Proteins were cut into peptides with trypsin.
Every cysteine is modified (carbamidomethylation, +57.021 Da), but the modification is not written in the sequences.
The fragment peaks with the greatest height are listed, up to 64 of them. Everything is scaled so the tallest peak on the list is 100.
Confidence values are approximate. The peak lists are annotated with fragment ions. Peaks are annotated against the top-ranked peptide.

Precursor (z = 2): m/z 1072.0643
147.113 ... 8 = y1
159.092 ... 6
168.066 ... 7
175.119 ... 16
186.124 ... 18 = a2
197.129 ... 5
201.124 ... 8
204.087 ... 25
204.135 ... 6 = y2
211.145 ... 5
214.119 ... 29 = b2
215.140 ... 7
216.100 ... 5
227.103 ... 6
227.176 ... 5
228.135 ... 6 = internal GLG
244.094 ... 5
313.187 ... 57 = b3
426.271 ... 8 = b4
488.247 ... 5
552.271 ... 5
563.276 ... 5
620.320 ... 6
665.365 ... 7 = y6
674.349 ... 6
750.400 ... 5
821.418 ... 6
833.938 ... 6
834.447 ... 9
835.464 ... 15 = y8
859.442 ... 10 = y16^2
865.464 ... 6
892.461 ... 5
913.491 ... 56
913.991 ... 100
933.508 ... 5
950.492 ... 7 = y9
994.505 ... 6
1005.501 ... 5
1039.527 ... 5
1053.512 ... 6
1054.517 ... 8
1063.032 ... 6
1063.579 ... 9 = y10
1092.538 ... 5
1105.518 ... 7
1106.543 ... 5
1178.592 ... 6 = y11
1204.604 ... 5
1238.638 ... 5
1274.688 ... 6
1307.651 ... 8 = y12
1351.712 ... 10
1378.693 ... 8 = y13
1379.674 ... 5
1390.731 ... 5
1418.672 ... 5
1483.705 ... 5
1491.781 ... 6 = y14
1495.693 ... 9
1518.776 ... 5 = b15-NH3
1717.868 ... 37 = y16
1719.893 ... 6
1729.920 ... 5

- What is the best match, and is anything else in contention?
  NVVIPELAEDLDGLGYLQGK
Certainty: 0.99

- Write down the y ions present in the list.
  y1, y2, y6, y8, y9, y10, y11, y12, y13, y14 and y16.